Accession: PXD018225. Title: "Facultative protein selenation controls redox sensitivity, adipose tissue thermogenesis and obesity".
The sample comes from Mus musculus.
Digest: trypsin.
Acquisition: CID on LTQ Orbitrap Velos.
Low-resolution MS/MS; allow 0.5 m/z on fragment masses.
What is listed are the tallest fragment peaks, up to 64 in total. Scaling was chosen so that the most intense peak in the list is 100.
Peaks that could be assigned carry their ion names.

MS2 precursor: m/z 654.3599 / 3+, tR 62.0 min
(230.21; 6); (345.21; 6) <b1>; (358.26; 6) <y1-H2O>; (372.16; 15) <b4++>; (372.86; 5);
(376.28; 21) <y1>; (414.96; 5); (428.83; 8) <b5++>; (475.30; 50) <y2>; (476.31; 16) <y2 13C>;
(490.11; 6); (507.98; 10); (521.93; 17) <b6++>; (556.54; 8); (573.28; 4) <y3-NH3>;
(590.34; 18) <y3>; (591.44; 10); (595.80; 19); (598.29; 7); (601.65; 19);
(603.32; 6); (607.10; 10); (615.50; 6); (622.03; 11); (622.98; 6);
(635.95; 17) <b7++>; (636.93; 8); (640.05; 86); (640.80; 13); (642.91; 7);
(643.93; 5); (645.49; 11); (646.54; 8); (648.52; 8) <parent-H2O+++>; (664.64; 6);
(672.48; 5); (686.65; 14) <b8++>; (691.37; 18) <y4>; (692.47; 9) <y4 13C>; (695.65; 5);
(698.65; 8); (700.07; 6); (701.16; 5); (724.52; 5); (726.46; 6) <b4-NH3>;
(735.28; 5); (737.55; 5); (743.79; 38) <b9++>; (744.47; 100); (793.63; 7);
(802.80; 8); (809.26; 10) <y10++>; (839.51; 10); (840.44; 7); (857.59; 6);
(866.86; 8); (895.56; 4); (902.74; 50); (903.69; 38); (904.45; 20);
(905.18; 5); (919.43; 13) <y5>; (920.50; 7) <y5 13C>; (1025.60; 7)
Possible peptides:
1) [TMT6plex]-DRLELWC[Nethylmaleimide]TDVK[TMT6plex] [99%]
Modifications: a TMT 6/10/11-plex tag on the N-terminus, N-ethylmaleimide on C7 and a TMT 6/10/11-plex tag on K11 | Elemental formula: C82[13C]8H143N19[15N]2O25S | From protein: 26S proteasome non-ATPase regulatory subunit 13 (Psmd13, Q9WVJ2) | Location: 351-361 | Organism: Mus musculus | Observed mass: 1960.058 Da